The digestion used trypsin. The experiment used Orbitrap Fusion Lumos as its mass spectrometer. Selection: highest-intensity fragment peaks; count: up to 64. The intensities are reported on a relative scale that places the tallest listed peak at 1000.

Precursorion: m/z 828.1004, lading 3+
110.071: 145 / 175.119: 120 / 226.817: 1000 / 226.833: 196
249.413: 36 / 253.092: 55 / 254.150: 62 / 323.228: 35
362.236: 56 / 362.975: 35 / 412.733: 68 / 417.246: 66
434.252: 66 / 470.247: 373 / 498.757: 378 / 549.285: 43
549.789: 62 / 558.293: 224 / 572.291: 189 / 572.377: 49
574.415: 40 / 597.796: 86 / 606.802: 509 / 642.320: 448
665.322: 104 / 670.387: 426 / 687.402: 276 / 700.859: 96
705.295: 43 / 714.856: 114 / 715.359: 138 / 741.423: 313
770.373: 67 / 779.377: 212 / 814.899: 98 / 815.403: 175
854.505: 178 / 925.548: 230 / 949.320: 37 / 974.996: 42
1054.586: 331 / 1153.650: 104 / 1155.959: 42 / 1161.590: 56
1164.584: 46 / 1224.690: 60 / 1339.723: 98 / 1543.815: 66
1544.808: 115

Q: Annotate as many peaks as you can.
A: 175.119 (y1 +R), 417.246 (y3 +IE), 670.387 (y6 +PGV), 741.423 (y7 +A), 854.505 (y8 +I), 925.548 (y9 +A), 1054.586 (y10 +E), 1153.650 (y11 +V), 1224.690 (y12 +A), 1339.723 (y13 +S[+27.9949]), 1543.815 (y15 +GF), 362.236 (b1 +[+304.2071]-G), 572.377 (b3 +PL), 687.402 (b4 +D), 412.733 (b5++ +H), 470.247 (b6++ +D), 498.757 (b7++ +G), 572.291 (b8++ +F), 665.322 (b10++ +S[+27.9949]A), 714.856 (b11++ +V), 779.377 (b12++ +E), 814.899 (b13++ +A), 770.373 (b12-H2O++), 974.996 (b17-H2O++), 253.092 (DH internal), 254.150 (PGV internal), 110.071 (immonium H), 715.359 (b11++ isotope), 815.403 (b13++ isotope), 1544.808 (y15 isotope)

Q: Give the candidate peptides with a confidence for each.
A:
1. [+304.2071]-GPLDHDGFS[+27.9949]AVEAIAPGVIER - fairly high

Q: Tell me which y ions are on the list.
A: y1, y3, y6, y7, y8, y9, y10, y11, y12, y13 and y15.